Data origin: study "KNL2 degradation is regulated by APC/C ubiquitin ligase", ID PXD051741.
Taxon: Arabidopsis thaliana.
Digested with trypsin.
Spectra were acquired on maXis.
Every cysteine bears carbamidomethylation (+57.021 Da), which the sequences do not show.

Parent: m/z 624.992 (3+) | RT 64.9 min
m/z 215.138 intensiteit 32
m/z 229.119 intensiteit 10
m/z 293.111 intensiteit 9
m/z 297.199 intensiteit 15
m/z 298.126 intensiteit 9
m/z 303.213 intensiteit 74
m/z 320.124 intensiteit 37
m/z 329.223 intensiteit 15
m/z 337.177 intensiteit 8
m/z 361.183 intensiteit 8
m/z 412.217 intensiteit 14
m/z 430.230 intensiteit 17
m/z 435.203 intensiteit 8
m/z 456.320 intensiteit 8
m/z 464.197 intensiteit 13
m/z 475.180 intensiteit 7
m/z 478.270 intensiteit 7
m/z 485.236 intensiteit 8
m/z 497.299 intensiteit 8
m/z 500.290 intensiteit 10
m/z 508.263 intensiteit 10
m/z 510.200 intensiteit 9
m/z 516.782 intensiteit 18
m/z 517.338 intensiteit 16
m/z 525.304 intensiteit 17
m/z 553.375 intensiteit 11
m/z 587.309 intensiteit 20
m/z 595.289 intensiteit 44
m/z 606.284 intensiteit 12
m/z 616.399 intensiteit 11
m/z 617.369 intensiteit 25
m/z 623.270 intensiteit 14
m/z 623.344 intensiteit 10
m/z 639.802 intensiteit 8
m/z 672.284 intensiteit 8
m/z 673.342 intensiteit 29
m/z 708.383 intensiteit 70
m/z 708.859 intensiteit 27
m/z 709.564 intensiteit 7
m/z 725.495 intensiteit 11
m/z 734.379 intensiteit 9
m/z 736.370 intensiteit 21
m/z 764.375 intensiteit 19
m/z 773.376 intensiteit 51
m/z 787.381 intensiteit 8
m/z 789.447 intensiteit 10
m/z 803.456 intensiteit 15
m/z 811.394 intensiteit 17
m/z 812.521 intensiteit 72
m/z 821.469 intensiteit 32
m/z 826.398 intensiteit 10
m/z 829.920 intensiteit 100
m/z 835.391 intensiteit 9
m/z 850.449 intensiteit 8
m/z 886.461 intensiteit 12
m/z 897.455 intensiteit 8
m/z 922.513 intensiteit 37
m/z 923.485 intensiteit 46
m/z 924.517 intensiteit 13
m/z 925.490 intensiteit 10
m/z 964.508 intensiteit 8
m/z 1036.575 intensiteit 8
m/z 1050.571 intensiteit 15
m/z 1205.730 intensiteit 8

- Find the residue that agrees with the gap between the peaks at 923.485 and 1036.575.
  Between the peaks lies a gap of 113.090, matching leucine or isoleucine (L/I), for which the residue mass is 113.084.

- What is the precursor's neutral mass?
  1871.954 Da, the result of (m/z minus 1.00728) times 3.

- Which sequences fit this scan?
  TLLEAGDHILNMFDKR
Certainty: very high
Also possible: none in contention

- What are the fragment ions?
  {"829.920": "y14 2+", "303.213": "y2", "773.376": "y13 2+", "923.485": "y7", "215.138": "b2", "673.342": "y11 2+", "708.859": "y12 2+", "587.309": "y9 2+", "764.375": "y13-H2O 2+", "886.461": "y15 2+", "1036.575": "y8"}

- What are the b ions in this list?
  b2.

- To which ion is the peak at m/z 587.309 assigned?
  What appears at m/z 587.309 is y9 2+, namely the last 9 residues (HILNMFDKR), charge 2+.